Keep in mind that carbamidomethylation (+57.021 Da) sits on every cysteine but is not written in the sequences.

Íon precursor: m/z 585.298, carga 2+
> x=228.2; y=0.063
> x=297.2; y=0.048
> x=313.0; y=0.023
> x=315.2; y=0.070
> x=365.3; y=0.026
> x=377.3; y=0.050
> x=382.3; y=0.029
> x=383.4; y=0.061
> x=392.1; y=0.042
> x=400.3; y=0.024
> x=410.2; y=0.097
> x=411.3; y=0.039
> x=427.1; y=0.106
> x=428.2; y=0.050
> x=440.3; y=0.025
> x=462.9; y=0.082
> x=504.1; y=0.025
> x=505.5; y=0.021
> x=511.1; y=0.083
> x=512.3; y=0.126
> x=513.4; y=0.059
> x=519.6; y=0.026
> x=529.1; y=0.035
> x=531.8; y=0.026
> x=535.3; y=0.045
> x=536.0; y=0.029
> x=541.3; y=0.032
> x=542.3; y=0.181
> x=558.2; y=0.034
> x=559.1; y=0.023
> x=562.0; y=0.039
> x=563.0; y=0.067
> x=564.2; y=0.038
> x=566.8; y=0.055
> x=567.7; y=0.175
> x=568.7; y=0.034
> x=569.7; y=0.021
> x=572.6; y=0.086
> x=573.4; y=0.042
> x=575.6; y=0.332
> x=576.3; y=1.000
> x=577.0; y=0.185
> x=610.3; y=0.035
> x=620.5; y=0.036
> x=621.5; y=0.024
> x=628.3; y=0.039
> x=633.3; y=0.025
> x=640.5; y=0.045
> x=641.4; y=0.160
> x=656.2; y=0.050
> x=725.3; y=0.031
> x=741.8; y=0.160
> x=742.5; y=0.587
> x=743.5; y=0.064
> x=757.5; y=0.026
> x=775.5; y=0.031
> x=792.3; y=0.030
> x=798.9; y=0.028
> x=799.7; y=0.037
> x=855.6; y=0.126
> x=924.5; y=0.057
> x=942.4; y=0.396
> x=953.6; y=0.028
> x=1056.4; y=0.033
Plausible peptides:
#1 INSITVDNCK(+6) - very strong
PTMs: a heavy SILAC label on K10; Theoretical neutral mass: 1168.5854 Da; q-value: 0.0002; Protein: Adenylyl cyclase-associated protein 1 (Cap1, P40124); Protein's organism: Mus musculus; Observed mass: 1168.581 Da
Peak identities: 228.2 [b(2)+]; 297.2 [b(3)-H2O+]; 315.2 [b(3)+]; 400.3 [a(4)+]; 410.2 [y(3)-NH3+ or b(4)-H2O+]; 427.1 [y(3)+]; 462.9 [y(8)-H2O++]; 512.3 [b(5)-NH3+]; 542.3 [y(4)+]; 576.3 [prec-H2O++]; 641.4 [y(5)+]; 742.5 [y(6)+]; 743.5 [b(7)+]; 855.6 [y(7)+]; 924.5 [y(8)-H2O+]; 942.4 [y(8)+]

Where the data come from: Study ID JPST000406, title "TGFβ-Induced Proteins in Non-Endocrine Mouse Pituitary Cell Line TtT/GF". Material from Mus musculus was analysed. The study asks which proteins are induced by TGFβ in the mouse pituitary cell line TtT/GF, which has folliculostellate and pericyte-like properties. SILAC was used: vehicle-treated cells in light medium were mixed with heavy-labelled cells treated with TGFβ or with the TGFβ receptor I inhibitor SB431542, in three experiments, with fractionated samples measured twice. Sample details: strain: TtT/GF; material: cultured cells; silac mix: vehicle (light) and TGFβ (heavy); fraction: fraction 10. The digesting enzyme was trypsin. Source instrument: LTQ Orbitrap. The fragment scans are low resolution (about ±0.5 m/z).